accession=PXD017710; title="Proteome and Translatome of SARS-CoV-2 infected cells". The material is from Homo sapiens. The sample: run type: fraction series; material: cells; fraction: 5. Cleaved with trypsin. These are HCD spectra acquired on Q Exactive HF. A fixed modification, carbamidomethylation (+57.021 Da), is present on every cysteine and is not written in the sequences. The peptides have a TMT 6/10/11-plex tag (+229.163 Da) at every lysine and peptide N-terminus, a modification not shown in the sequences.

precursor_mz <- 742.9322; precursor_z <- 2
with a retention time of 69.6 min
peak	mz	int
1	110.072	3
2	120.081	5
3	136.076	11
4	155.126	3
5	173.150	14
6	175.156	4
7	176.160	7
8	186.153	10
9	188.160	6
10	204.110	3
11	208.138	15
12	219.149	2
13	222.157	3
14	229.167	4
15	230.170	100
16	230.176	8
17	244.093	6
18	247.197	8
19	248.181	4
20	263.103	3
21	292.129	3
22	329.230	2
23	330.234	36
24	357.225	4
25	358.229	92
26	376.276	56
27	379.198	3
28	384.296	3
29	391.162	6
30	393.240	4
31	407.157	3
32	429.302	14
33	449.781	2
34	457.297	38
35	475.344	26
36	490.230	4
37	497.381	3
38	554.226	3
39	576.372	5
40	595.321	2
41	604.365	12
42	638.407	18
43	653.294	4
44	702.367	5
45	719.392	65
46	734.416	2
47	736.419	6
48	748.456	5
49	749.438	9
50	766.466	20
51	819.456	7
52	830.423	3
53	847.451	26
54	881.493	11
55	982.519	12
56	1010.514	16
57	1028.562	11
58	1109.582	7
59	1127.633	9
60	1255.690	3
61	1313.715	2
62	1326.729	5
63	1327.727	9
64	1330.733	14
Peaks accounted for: cleaved tag at 230.170 | b1 at 358.229 | b4 at 719.392 | y1 at 376.276 | b2 at 457.297 | a1 at 330.234 | y2 at 475.344 | b5 at 847.451 | y4 at 766.466 | y3 at 638.407 | b6 at 1010.514 | a2 at 429.302 | a6 at 982.519 | b3 at 604.365 | y6 at 1028.562 | y5 at 881.493 | Y immonium at 136.076 | y4-NH3 at 749.438 | y7 at 1127.633 | b7 at 1109.582 | a5 at 819.456 | FDQ internal at 391.162 | DQ internal at 244.093 | F immonium at 120.081 | a3 at 576.372 | b4-NH3 at 702.367 | y4-H2O at 748.456 | VFDQ internal at 490.230 | FDQY internal at 554.226 | DQY internal at 407.157 | QY internal at 292.129 | b5-NH3 at 830.423 | FD internal at 263.103 | precursor-NH3²⁺ at 734.416
Sequence: QVFDQYVK (confidence 99%)
Mods: only the fixed ones | Molecular formula: C64[13C]8H111N13[15N]2O18 | Bond coverage: 7 of 7 | Precursor neutral mass: 1483.850 Da